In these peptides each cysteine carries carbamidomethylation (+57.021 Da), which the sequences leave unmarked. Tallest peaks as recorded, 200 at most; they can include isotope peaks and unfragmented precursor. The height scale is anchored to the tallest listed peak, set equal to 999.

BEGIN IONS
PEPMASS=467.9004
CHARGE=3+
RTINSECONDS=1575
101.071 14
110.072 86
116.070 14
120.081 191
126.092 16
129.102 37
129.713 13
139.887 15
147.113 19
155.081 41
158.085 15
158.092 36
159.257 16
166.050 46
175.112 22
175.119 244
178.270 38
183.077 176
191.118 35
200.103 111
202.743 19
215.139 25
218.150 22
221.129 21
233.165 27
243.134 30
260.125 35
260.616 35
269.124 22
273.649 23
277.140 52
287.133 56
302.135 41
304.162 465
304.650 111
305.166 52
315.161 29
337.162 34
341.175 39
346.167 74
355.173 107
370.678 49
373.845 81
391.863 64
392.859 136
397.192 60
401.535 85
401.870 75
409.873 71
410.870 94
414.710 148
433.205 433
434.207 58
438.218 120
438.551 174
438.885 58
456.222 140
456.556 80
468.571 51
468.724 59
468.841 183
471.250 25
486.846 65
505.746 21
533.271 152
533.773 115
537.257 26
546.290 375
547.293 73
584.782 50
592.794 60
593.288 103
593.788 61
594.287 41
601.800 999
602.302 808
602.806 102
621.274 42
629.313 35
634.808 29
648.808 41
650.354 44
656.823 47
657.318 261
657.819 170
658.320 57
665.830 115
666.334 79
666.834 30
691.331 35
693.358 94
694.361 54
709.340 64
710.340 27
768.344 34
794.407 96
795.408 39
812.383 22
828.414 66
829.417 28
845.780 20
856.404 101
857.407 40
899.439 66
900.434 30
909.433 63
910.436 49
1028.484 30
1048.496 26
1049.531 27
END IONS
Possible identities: {"AQHRDTFIEER": 0.99}
Modifications: none; Calculated monoisotopic mass: 1400.6797 Da; Matched intensity: 71%; Cleavages seen: 10 of 10; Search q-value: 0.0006; Source protein: CTTNBP2 N-terminal-like protein (CTTNBP2NL, Q9P2B4); Organism: Homo sapiens; Observed mass: 1400.679 Da
What each peak is: 101.071 immonium Q, 110.072 immonium H, 120.081 immonium F, 158.092 y1-NH3, 175.119 y1, 183.077 b2-NH3, 200.103 b2, 215.139 int(IE-CO), 243.134 int(IE), 273.649 y4++, 287.133 y2-NH3, 304.162 y2, 304.650 b5++, 305.166 y2 iso1, 337.162 b3, 346.167 b6-H2O++, 355.173 b6++, 401.535 y9+++, 401.870 y9+++ iso1, 433.205 y3, 434.207 y3 iso1, 533.271 y8++, 533.773 y8++ iso1, 537.257 int(QHRD), 546.290 y4, 547.293 y4 iso1, 592.794 y9-H2O++, 593.288 y9-NH3++, 593.788 y9-NH3++ iso1, 594.287 y9-NH3++ iso2, 601.800 y9++, 602.302 y9++ iso1, 602.806 y9++ iso2, 656.823 y10-H2O++, 657.318 y10-NH3++, 657.819 y10-NH3++ iso1, 658.320 y10-NH3++ iso2, 665.830 y10++, 666.334 y10++ iso1, 666.834 y10++ iso2, 691.331 b6-H2O, 693.358 y5, 694.361 y5 iso1, 709.340 b6, 710.340 b6 iso1, 794.407 y6, 795.408 y6 iso1, 828.414 a7, 829.417 a7 iso1, 856.404 b7, 857.407 b7 iso1, 909.433 y7, 910.436 y7 iso1

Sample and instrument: Organism(s): Homo sapiens. The sample: run type: fraction series; material: purified dynactin complex from brain; treatment: BS3 crosslinking; dose: 1.5 mM BS3; time: 2 hours crosslinking at 4 °C; extract: strong cation exchange crosslink enrichment; fraction: SCX fractions 22-23. Digestion enzyme: trypsin. Which instrument? Orbitrap Fusion Lumos.